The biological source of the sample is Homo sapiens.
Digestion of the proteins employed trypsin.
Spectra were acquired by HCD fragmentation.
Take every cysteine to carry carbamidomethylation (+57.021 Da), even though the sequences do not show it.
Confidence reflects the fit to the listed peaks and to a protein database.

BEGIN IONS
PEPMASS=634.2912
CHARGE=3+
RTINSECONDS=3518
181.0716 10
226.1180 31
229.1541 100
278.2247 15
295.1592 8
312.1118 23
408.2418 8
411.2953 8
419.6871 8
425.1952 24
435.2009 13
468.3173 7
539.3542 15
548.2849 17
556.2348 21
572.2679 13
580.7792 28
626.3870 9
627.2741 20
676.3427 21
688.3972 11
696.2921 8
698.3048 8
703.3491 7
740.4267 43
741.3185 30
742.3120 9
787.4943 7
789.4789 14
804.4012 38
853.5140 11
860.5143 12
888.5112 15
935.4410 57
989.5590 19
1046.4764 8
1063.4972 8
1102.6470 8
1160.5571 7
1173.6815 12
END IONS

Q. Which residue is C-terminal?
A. R, arginine.

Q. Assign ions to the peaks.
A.
| m/z | ion |
|---|---|
| 435.2009 | y3 |
| 548.2849 | y4 |
| 676.3427 | y5 |
| 804.4012 | y6 |
| 935.4410 | y7 |
| 1063.4972 | y8 |
| 1160.5571 | y9 |
| 580.7792 | y9^2+ |
| 181.0716 | b1 |
| 312.1118 | b2 |
| 425.1952 | b3 |
| 556.2348 | b4 |
| 627.2741 | b5 |
| 741.3185 | b6 |
| 419.6871 | b7^2+ |
| 1046.4764 | y8-NH3 |
| 572.2679 | y9-NH3^2+ |
| 226.1180 | internal PQ |

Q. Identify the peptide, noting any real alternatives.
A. (+43.01)-HMIMANPQMQQLMER 0.99